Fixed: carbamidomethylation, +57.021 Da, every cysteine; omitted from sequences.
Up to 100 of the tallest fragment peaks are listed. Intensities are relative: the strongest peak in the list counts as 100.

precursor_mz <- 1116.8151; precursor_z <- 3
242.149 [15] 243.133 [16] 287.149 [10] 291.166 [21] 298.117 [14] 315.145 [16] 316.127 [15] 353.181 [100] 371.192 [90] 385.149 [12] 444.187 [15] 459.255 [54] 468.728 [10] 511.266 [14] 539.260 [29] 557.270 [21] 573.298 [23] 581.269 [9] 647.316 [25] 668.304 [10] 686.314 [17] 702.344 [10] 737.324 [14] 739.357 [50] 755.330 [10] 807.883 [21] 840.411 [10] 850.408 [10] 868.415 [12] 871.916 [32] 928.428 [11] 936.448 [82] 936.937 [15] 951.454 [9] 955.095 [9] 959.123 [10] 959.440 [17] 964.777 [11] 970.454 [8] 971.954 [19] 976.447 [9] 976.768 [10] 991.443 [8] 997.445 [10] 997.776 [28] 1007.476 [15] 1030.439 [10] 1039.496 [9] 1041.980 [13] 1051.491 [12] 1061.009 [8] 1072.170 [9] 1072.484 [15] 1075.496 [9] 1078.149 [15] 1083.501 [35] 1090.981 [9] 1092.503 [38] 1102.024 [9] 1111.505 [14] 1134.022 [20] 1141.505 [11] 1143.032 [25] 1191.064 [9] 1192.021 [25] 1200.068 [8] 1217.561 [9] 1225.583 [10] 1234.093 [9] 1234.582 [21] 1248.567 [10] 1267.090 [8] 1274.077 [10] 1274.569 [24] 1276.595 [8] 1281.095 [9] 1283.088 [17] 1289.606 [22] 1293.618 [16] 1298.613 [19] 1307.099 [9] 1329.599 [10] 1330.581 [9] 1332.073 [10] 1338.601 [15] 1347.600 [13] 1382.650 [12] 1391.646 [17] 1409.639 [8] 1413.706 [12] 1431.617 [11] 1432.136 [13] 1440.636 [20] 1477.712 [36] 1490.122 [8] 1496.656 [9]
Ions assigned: 242.149 (internal IQ), 243.133 (b2), 287.149 (y6^2), 291.166 (y3), 298.117 (internal WE-18), 315.145 (internal QW), 316.127 (internal WE), 353.181 (b3-18), 371.192 (b3), 444.187 (internal QWE), 459.255 (y5), 468.728 (y9^2), 539.260 (b4-18), 557.270 (b4), 573.298 (y6), 647.316 (y12^2), 668.304 (b5-18), 686.314 (b5), 702.344 (y7), 739.357 (y14^2), 755.330 (b6-98), 807.883 (y15^2), 868.415 (b7-98), 871.916 (y17^2), 936.448 (y9), 971.954 (y19^2), 1007.476 (y20^2), 1041.980 (y21-98^2), 1083.501 (y10), 1090.981 (y21^2), 1092.503 (y22-98^2), 1141.505 (y22^2), 1143.032 (y23-98^2), 1192.021 (y23^2), 1248.567 (y24^2), 1276.595 (y12-17), 1283.088 (y25-98^2), 1293.618 (y12), 1332.073 (y25^2), 1347.600 (y26-98^2), 1413.706 (y14-64), 1440.636 (y27-98^2), 1477.712 (y14)
Ranking:
  EIQWES[+79.9663]LTTS[+79.9663]AAEGAHPSPLM[+15.9949]PHENPASGK (fairly confident, 95%)
Monoisotopic mass: 3347.4207 Da
Taxon: Homo sapiens

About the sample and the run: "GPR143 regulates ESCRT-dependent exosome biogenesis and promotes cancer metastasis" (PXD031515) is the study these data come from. Species: Homo sapiens. The data come from Q Exactive.